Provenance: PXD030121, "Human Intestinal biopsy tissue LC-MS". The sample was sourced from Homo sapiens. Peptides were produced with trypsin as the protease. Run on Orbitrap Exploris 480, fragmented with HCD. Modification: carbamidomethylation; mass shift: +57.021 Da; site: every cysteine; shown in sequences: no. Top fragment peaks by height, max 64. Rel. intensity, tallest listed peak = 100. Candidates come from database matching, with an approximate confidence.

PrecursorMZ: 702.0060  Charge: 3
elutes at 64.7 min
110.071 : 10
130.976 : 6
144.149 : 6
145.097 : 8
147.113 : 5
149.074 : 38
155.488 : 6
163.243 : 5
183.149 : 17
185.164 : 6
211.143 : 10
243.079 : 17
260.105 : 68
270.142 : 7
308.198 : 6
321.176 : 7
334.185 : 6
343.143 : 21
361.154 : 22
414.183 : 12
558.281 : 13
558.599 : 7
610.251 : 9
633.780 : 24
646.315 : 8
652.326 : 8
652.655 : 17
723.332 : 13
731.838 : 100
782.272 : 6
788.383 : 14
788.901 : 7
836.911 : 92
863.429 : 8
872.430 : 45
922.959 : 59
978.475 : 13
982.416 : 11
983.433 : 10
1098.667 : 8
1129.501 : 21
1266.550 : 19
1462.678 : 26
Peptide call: MQTAPLPVHFQMLCESSK
Certainty: 0.99
PTMs: only the fixed ones | Calculated mass: 2102.9951 Da | Cleavages seen: 11 of 17 | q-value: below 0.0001 | Organism: Homo sapiens
Identified fragments:
110.071 : 10 "imm(H)"
130.976 : 6 "?"
144.149 : 6 "?"
145.097 : 8 "?"
147.113 : 5 "y1+"
149.074 : 38 "?"
155.488 : 6 "?"
163.243 : 5 "?"
183.149 : 17 "internal PL-CO"
185.164 : 6 "?"
211.143 : 10 "internal PL"
243.079 : 17 "b2-NH3+"
260.105 : 68 "b2+"
270.142 : 7 "internal TAP"
308.198 : 6 "internal PLP"
321.176 : 7 "y3+"
334.185 : 6 "internal PVH"
343.143 : 21 "b3-H2O+"
361.154 : 22 "b3+"
414.183 : 12 "b4-H2O+"
558.281 : 13 "?"
558.599 : 7 "?"
610.251 : 9 "y5+"
633.780 : 24 "y10++"
646.315 : 8 "?"
652.326 : 8 "?"
652.655 : 17 "?"
723.332 : 13 "y6+"
731.838 : 100 "y12++"
782.272 : 6 "?"
788.383 : 14 "y13++"
788.901 : 7 "?"
836.911 : 92 "y14++"
863.429 : 8 "y15-H2O++"
872.430 : 45 "y15++"
922.959 : 59 "y16++"
978.475 : 13 "y17-NH3++"
982.416 : 11 "?"
983.433 : 10 "?"
1098.667 : 8 "?"
1129.501 : 21 "y9+"
1266.550 : 19 "y10+"
1462.678 : 26 "y12+"